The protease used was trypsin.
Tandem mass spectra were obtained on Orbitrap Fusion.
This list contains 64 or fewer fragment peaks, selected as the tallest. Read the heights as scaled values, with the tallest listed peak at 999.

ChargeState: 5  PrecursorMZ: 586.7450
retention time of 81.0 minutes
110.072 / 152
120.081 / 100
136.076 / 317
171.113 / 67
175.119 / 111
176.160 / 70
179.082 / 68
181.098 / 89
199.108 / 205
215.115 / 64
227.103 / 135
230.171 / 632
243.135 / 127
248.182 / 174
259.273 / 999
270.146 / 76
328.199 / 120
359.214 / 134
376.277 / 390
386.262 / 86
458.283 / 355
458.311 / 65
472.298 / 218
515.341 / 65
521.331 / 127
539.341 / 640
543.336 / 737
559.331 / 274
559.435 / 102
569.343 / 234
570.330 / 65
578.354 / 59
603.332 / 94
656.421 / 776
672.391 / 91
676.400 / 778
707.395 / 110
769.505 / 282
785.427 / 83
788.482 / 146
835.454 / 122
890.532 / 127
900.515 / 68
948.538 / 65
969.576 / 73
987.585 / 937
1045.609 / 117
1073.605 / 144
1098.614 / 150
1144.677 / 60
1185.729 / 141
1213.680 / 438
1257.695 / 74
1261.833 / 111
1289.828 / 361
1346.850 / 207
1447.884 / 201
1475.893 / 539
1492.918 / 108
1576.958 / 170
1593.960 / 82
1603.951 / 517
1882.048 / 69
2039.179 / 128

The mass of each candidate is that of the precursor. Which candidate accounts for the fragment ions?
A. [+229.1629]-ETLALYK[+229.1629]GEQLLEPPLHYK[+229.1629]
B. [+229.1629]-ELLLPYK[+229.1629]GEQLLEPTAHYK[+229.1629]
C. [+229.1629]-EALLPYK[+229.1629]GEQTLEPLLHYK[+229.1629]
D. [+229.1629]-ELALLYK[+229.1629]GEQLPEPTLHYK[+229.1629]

Candidate D.

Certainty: very high
Annotation:
mz,ion
376.277,y1
539.341,y2
676.400,y3
890.532,y5
987.585,y6
1213.680,y8
359.214,b1
472.298,b2
543.336,b3
656.421,b4
769.505,b5
1289.828,b7
1346.850,b8
1475.893,b9
1603.951,b10
521.331,y2-H2O
969.576,y6-H2O
1098.614,y7-H2O
515.341,a3
1261.833,a7
171.113,internal PT-CO
181.098,internal PT-H2O
199.108,internal PT
227.103,internal PE
578.354,internal YK[+229.1629]G
672.391,internal K[+229.1629]GEQ
707.395,internal YK[+229.1629]GE
110.072,immonium H
136.076,immonium Y
230.171,intact tag